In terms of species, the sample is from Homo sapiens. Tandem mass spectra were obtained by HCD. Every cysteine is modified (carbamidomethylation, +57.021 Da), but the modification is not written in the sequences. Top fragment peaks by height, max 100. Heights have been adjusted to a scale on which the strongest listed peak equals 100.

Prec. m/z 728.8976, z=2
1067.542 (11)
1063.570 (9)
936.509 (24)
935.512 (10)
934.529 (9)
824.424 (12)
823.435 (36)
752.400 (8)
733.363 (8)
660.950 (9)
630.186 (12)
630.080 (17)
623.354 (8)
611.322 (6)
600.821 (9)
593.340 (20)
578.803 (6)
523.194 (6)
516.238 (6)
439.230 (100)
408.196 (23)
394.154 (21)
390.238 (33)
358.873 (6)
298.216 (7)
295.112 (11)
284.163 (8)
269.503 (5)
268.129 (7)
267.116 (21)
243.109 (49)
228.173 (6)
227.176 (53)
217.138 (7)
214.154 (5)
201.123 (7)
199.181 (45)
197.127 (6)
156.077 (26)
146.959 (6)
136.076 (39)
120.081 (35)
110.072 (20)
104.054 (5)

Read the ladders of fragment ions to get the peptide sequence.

The neutral mass of the precursor (m/z 728.8976, 2+) is 1455.781 Da.

y series, C-terminal end first, starting from the mass of water plus a proton (19.018):
y1 156.077: +137.059 = H
y2 243.109: +87.032 = S
y4 439.230: +196.121 = a mass that would fit P + V
y6 623.354: +184.124 = a mass that would fit A + L/I
y7 752.400: +129.046 = E
y8 823.435: +71.035 = A
y9 936.509: +113.074 = L/I
y10 1067.542: +131.033 = M
Taking the last y ion from MH+ leaves 389.25 = a gap (residues unknown)

b series, read from the N-terminus, beginning at a proton (1.007):
b2 227.176: +226.169 = a gap consistent with L/I + L/I
b3 390.238: +163.062 = Y

From these steps alone: {226.169}YMLAE{184.124}{196.121}SH. Each L may be isoleucine.

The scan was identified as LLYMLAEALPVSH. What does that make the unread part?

LL weighs 226.168, for the gap of 226.169.
AL weighs 184.121, for the gap of 184.124.
PV weighs 196.121, for the gap of 196.121.
Its calculated mass is 1455.780 Da, and the precursor gives 1455.781.

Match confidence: firm, 99%
Matched peaks:
- 156.08: y1
- 243.11: y2
- 439.23: y4
- 623.35: y6
- 752.40: y7
- 823.44: y8
- 936.51: y9
- 1067.54: y10
- 227.18: b2
- 390.24: b3
- 199.18: a2
- 197.13: int. PV
- 267.12: int. YM-CO
- 284.16: int. PVS
- 295.11: int. YM
- 408.20: int. LYM
- 104.05: M immonium
- 110.07: H immonium
- 136.08: Y immonium